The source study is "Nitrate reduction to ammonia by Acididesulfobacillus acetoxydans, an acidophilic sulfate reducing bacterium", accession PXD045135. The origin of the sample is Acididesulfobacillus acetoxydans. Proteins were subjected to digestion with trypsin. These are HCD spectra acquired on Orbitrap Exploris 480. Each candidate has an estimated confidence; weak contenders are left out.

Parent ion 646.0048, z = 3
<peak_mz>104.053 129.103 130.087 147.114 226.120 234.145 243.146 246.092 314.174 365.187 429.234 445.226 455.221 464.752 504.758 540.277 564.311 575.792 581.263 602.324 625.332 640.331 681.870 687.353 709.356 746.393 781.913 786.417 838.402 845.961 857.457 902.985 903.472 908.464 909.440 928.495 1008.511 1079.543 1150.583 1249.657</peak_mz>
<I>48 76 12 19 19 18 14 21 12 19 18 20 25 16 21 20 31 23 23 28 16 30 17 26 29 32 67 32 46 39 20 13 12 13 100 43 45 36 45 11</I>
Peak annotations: 147.114 [y1], 234.145 [y2], 365.187 [y3], 581.263 [y5], 709.356 [y6], 838.402 [y7], 909.440 [y8], 455.221 [y8 2+], 1008.511 [y9], 504.758 [y9 2+], 1079.543 [y10], 540.277 [y10 2+], 1150.583 [y11], 575.792 [y11 2+], 1249.657 [y12], 625.332 [y12 2+], 681.870 [y13 2+], 746.393 [y14 2+], 781.913 [y15 2+], 845.961 [y16 2+], 564.311 [y16 3+], 902.985 [y17 2+], 602.324 [y17 3+], 246.092 [b2], 445.226 [b4], 687.353 [b6], 786.417 [b7], 857.457 [b8], 429.234 [b8 2+], 928.495 [b9], 464.752 [b9 2+], 129.103 [y1-H2O], 130.087 [y1-NH3], 640.331 [precursor-NH3 3+], 243.146 [int NK], 314.174 [int AEL], 104.053 [immonium M]
Top candidate: MNKAELVAAVAEKTDMSK
Estimated confidence: 0.99
Molecular formula: C81H142N22O28S2 | Calculated mass: 1934.9805 Da | Error: +6.2 ppm | Backbone bonds with an ion: 16 of 17 | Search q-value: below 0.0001 | Order not shown by the fragments: T14-D15